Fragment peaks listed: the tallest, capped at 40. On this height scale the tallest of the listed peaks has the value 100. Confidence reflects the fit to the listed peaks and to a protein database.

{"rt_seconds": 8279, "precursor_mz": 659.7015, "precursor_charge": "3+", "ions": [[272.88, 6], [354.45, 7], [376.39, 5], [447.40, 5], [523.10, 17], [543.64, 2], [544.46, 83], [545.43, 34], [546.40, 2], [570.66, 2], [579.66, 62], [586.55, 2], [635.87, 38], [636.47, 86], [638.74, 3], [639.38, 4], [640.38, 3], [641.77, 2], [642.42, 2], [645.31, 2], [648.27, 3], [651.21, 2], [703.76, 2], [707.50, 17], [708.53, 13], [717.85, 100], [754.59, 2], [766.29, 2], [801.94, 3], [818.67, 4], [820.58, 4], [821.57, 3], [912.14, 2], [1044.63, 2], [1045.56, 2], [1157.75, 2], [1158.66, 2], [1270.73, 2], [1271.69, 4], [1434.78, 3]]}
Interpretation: (+229.16)-PC(+57.02)SGGQDLLLYPAK(+229.16)
Chance of being right: 0.99
Mods: a TMT 6/10/11-plex tag on the N-terminus, carbamidomethylation on C2 and a TMT 6/10/11-plex tag on K14
Chemical formula: C83[13C]8H147N19[15N]2O25S
Calculated monoisotopic mass: 1976.0807 Da
Precursor mass error: +1.0 ppm
Matched intensity: 71%
Bond coverage: 6 of 13
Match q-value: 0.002
Assigned peaks:
  717.85 b11++
  544.46 y3
  579.66 b9++
  635.87 b10++
  545.43 y3 isotope
  707.50 y4
  523.10 b8++
  354.45 y4++
  272.88 y3++
  376.39 y1
  447.40 y2
  820.58 y5
  1270.73 b10
  1044.63 b8
  1157.75 b9

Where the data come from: Origin (species): Homo sapiens. Experimental condition: run type: fraction series; strain: Jurkat; material: cells; health: T-cell acute lymphoblastic leukemia cell line; time: 4 hours; tmt channels: vehicle (DMSO) x3, ALV1 1 µM, ALV2 1 µM; fraction: 21. The digestion used trypsin. For these measurements the instrument was Orbitrap Fusion Lumos and fragmentation was done by CID. Fragment masses are of low resolution, good to about 0.5 m/z.